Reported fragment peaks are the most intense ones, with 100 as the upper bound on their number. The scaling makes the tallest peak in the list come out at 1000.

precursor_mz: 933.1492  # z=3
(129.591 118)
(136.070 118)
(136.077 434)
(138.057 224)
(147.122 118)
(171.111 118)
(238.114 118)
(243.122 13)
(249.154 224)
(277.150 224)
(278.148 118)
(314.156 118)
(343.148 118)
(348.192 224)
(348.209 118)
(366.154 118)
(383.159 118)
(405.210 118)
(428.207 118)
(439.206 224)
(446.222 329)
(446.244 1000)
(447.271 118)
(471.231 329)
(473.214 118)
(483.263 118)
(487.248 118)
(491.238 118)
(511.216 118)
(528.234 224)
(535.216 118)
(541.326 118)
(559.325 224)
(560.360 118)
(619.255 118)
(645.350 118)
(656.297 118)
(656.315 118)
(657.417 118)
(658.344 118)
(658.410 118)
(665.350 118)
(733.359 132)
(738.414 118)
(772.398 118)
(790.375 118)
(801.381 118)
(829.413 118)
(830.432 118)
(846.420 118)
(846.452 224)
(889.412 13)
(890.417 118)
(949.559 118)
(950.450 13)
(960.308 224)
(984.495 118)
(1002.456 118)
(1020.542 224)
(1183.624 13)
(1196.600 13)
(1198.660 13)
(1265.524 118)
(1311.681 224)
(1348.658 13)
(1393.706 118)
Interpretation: YIAVGNEVLPTGSNAQYAQYVLPAMK
Estimated confidence: high
Theoretical neutral mass: 2796.4157 Da; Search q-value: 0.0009
Labelled peaks: 278.148 y(2) +MK; 446.244 y(4) +PA; 559.325 y(5) +L; 658.410 y(6) +V; 1020.542 y(9) +AQY; 1183.624 y(10) +Y; 1311.681 y(11) +Q; 277.150 b(2) +YI; 348.192 b(3) +A; 447.271 b(4) +V; 846.420 b(8); 829.413 b(8)-17; 1196.600 b(12)-18; 249.154 a(2); 528.234 int. PTGSNA; 136.077 immonium Y

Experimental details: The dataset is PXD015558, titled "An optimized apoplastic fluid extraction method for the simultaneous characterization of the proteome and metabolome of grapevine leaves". The sample derives from Vitis vinifera. The study optimises a vacuum-infiltration-centrifugation method to extract apoplastic fluid from grapevine leaves for simultaneous proteome and metabolome profiling. Two cultivars, Trincadeira and Regent, were sampled from clonal plants. Proteins were fractionated by 1D gel and digested in-gel. The digesting enzyme was trypsin. The mass spectrometer was TripleTOF 6600.